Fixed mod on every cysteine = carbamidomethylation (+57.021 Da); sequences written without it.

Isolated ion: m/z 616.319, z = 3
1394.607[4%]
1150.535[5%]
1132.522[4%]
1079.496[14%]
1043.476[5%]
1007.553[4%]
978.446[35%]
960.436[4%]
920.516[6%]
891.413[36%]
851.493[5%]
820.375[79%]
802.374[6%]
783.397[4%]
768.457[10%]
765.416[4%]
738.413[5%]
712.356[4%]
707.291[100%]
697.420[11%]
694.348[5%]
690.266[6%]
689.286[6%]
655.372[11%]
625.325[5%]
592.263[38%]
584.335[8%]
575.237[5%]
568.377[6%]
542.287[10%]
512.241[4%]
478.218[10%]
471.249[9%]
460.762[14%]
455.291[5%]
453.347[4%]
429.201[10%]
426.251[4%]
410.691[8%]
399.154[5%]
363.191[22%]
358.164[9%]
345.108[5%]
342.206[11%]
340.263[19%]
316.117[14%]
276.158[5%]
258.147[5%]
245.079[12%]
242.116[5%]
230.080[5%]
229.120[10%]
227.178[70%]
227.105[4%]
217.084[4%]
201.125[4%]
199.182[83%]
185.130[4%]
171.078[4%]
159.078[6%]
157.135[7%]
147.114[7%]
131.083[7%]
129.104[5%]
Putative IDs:
- ILLLDEATSALDNDSEK [99%]
Modifications: none
Chemical formula: C78H131N19O32
Bonds covered: 15 of 16
Order taken from the database: none
Assigned peaks: 147.114 -> y1, 276.158 -> y2, 363.191 -> y3, 478.218 -> y4, 592.263 -> y5, 707.291 -> y6, 820.375 -> y7, 410.691 -> y7 2+, 891.413 -> y8, 978.446 -> y9, 1079.496 -> y10, 1150.535 -> y11, 1394.607 -> y13, 227.178 -> b2, 340.263 -> b3, 453.347 -> b4, 568.377 -> b5, 697.420 -> b6, 768.457 -> b7, 129.104 -> y1-H2O, 258.147 -> y2-H2O, 575.237 -> y5-NH3, 689.286 -> y6-H2O, 690.266 -> y6-NH3, 960.436 -> y9-H2O, 1132.522 -> y11-H2O, 851.493 -> b8-H2O, 199.182 -> a2, 131.083 -> int. SA-CO, 157.135 -> int. AL-CO, 159.078 -> int. SA, 185.130 -> int. AL, 201.125 -> int. LD-CO, 217.084 -> int. SE, 229.120 -> int. LD, 230.080 -> int. DN, 245.079 -> int. DE, 316.117 -> int. DEA, 342.206 -> int. LLD, 345.108 -> int. DND, 358.164 -> int. LDE, 429.201 -> int. LDEA, 455.291 -> int. LLLD, 471.249 -> int. LLDE

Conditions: The sample analysed here came from Homo sapiens. Protease: trypsin. Fragmentation mode: HCD.